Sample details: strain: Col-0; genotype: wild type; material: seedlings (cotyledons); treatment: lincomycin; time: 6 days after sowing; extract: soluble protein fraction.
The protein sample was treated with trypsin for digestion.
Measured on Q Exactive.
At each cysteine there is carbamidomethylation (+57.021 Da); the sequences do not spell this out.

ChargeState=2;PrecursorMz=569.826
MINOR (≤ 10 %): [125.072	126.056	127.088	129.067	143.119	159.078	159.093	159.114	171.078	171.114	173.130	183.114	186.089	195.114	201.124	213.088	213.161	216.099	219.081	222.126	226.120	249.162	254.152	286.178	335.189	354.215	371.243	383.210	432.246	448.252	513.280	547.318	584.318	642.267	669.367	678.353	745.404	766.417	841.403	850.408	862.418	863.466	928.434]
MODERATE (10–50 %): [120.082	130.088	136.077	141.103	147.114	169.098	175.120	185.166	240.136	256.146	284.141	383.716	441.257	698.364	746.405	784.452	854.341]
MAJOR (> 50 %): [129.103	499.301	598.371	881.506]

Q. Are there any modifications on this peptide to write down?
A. No, none.

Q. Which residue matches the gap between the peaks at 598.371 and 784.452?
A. Gap 186.081: tryptophan (W), residue mass 186.079.

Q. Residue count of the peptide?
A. The peptide is 10 residues long.

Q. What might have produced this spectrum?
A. EKPWVGAPVR
Conf.: 0.99
Next best: n/a

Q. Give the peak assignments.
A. 175.120: y1; 371.243: y3; 499.301: y5; 598.371: y6; 784.452: y7; 881.506: y8; 441.257: y8 2+; 354.215: y3-NH3; 240.136: b2-H2O; 226.120: internal GAP; 383.210: internal PWV; 159.093: imm. W

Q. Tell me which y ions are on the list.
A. y1, y3, y5, y6, y7 and y8.

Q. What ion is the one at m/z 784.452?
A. m/z 784.452 is assigned as y7, that is, the last 7 residues (WVGAPVR), charge 1+.

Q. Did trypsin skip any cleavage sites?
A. There are none.

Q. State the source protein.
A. F1K23.12 (Q9SHQ0), residues 202 to 211 (other genes whose proteins hold it: 3).